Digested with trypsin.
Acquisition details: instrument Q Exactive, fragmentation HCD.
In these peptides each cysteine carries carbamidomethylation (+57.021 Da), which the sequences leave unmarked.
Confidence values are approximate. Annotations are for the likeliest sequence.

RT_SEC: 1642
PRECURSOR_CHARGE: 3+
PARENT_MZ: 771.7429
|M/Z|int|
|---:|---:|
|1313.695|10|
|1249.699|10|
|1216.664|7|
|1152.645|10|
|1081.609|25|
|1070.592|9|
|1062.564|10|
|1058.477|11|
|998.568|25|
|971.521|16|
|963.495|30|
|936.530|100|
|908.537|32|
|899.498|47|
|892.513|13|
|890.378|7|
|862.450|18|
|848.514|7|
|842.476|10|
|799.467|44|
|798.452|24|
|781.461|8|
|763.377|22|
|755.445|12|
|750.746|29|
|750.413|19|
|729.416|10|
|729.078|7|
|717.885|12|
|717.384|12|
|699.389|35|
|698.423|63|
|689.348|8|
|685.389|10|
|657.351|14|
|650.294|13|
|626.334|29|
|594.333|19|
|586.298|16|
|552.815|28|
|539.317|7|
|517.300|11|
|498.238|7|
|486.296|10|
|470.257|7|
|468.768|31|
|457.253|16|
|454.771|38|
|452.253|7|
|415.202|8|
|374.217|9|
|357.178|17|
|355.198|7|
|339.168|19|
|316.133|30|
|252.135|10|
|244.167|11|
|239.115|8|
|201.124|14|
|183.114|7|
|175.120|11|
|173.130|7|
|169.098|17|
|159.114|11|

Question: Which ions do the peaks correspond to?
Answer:
  175.120 y1 +R
  374.217 y4 +GAA
  650.294 y6 +EM[Oxidation]
  763.377 y7 +L
  862.450 y8 +V
  963.495 y9 +T
  1062.564 y10 +V
  689.348 y13++ +PAM[Oxidation]
  201.124 b2 +VT
  698.423 b6
  799.467 b7 +T
  936.530 b8 +H
  468.768 b8++
  517.300 b9++ +P
  552.815 b10++ +A
  626.334 b11++ +M[Oxidation]
  457.253 y5-CH4SO
  586.298 y6-CH4SO
  798.452 y8-CH4SO
  899.498 y9-CH4SO
  998.568 y10-CH4SO
  1313.695 y13-CH4SO
  657.351 y13-CH4SO++
  183.114 b2-H2O
  781.461 b7-H2O
  717.384 b13-H2O++
  717.885 b13-NH3++
  173.130 a2
  908.537 a8
  750.413 parent-CH4SO+++
  169.098 PA internal
  239.115 TH internal
  316.133 PAM[Oxidation] internal
  415.202 PAM[Oxidation]V internal
  750.746 parent-CH4SO+++ M+1

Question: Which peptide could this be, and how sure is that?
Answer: VTLRLDTHPAM[Oxidation]VTVLEM[Oxidation]GAAR (99%)

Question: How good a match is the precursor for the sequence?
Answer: Taking 771.7400 as the calculated m/z, the error equals +3.8 ppm.

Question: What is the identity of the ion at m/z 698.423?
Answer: The ion b6 gives the peak at m/z 698.423; it corresponds to the first 6 residues (VTLRLD), charge 1+.